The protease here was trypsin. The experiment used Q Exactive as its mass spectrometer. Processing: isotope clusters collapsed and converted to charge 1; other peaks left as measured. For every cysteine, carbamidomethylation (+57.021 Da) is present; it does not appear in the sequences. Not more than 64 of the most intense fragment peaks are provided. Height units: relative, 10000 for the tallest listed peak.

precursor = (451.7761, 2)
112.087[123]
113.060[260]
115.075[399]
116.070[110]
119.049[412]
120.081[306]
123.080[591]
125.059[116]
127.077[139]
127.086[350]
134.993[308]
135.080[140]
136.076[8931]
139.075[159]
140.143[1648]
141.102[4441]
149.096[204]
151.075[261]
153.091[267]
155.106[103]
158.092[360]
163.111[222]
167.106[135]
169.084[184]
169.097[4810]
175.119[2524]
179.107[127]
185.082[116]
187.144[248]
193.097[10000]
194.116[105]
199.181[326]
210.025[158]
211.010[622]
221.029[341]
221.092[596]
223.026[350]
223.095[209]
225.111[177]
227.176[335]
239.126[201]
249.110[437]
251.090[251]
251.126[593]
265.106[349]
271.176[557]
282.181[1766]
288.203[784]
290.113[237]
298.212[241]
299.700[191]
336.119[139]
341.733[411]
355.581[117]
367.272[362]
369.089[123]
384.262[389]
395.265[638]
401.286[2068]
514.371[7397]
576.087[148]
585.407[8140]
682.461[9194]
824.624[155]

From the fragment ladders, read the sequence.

With m/z 451.7761 and charge 2+, the precursor has a neutral mass of 901.538 Da.

y ladder as read from the C-terminus, with water plus a proton (19.018) as the base:
y1 175.119: +156.101 = R
y2 288.203: +113.084 = L/I
y3 401.286: +113.083 = L/I
y4 514.371: +113.085 = L/I
y5 585.407: +71.036 = A
y6 682.461: +97.054 = P
Interval from the last y ion to the full peptide (MH+): 220.08 = maybe G + Y; order not shown

Sequence with mass gaps: <gap 220.08>PALLLR. L stands for leucine or isoleucine, which have the same mass.

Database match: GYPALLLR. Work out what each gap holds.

220.08: GY, 220.085 by calculation
Whole peptide: calculated 901.539 Da, measured 901.538.

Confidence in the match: 0.99
Fragment assignments:
112.087  immonium R-NH3
136.076  immonium Y
141.102  int. PA-CO
158.092  y1-NH3
169.097  int. PA
175.119  y1
193.097  a2
199.181  int. LL-CO
221.092  b2
227.176  int. LL
271.176  y2-NH3
282.181  int. PAL
288.203  y2
298.212  int. ALL
341.733  y6²⁺
384.262  y3-NH3
395.265  int. PALL
401.286  y3
514.371  y4
585.407  y5
682.461  y6